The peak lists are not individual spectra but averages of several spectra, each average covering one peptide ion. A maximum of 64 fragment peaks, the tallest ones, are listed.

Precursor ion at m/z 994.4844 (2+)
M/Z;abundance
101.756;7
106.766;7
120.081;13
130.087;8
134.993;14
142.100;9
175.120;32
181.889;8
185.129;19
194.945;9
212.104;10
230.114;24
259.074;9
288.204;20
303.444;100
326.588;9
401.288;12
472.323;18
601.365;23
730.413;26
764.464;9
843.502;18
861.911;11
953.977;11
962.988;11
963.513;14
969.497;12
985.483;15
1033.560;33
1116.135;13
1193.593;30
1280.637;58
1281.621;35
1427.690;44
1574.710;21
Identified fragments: y1 (175.120); y2 (288.204); y3 (401.288); y4 (472.323); y5 (601.365); y6 (730.413); y7 (843.502); y8 (1033.560); y9 (1193.593); y10 (1280.637); y11 (1427.690); y12 (1574.710); b2 (185.129); prec-H2O++ (985.483); TQ-H2O internal (212.104); TQ internal (230.114); Imm-F (120.081); y10 13C (1281.621)
Shortlist: {"LATQM(+15.99)FSC(+57.02)W(+3.99)LEEALLR": 0.99}
Modified residues: oxidation on M5, carbamidomethylation on C8 and oxidation to kynurenine on W9; Theoretical neutral mass: 1986.9543 Da; Bonds covered: 13 of 15; Order taken from the database: L1-A2, T3-Q4

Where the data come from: Organism: Escherichia coli. Fragmentation mode: HCD.